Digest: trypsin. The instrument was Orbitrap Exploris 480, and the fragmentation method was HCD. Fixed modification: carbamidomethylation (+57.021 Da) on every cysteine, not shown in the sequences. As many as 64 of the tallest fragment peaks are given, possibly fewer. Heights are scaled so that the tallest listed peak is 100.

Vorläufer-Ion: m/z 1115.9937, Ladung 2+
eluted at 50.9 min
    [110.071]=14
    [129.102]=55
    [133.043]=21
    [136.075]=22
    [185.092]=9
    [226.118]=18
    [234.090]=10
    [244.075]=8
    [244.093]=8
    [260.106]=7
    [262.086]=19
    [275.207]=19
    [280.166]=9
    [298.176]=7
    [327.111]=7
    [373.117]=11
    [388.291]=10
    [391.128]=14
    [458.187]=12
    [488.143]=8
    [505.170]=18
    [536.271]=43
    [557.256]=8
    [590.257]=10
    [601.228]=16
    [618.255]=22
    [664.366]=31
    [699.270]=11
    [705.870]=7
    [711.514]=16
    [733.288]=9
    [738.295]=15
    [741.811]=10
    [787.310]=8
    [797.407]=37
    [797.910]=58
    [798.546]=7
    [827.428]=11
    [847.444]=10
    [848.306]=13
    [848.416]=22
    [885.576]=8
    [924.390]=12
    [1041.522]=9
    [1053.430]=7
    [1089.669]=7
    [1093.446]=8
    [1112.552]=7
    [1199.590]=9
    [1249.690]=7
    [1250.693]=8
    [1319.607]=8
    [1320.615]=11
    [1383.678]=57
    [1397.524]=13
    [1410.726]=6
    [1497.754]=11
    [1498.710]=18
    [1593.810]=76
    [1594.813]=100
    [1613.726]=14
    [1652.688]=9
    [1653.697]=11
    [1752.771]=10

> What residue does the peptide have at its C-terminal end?
Tyrosine, written Y.

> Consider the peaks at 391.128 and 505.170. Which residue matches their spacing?
The distance between the peaks is 114.042, which fits the residue mass of asparagine (N), 114.043.

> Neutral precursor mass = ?
The expression (m/z − 1.00728) × 2 evaluates to 2229.973 Da.

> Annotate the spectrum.
1383.678 → y13
536.271 → y5
664.366 → y6
136.075 → immonium Y
618.255 → b5
133.043 → a1
262.086 → b2
505.170 → b4
1498.710 → y14
601.228 → b5-NH3
1613.726 → y15
391.128 → b3
848.306 → b7
458.187 → internal-NLDD
827.428 → y7
373.117 → b3-H2O
234.090 → a2
590.257 → a5
733.288 → b6
1199.590 → y11
280.166 → internal-PSL-H2O
1041.522 → y9
244.075 → b2-H2O
488.143 → b4-NH3
557.256 → internal-PSSADV
1112.552 → y10
298.176 → internal-PSL

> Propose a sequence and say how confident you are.
CTENLDDPSSADVYKPSLGY
ID confidence: 99%

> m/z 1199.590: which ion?
The m/z 1199.590 peak is y11, meaning the last 11 residues (SADVYKPSLGY), charge 1+.

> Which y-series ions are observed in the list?
y5, y6, y7, y9, y10, y11, y13, y14 and y15.